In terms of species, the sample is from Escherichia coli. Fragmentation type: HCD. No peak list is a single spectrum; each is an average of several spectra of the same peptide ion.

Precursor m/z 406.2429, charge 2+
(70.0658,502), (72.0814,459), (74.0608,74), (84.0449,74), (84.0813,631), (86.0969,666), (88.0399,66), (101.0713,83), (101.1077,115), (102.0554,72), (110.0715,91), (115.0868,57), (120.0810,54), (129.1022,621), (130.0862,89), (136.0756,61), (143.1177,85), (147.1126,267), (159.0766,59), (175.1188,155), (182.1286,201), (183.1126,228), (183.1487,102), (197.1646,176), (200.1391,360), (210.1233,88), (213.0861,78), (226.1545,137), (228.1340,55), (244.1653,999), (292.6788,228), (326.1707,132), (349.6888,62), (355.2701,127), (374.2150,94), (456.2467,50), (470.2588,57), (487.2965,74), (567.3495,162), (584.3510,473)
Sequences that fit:
#1 QVPLAQR: near certain, 98%
PTMs: none
Protein: Ion-translocating oxidoreductase complex subunit C (rsxC, P77611)
Protein positions: 36-42
Organism: Escherichia coli
Ions assigned: immonium P (70.0658), immonium V (72.0814), immonium Q-NH3 (84.0449), immonium L/I (86.0969), a1 (101.0713), y1 (175.1188), a2 (200.1391), b2-H2O (210.1233), b2 (228.1340), y5++ (292.6788), y3 (374.2150), y4 (487.2965), y5 (584.3510)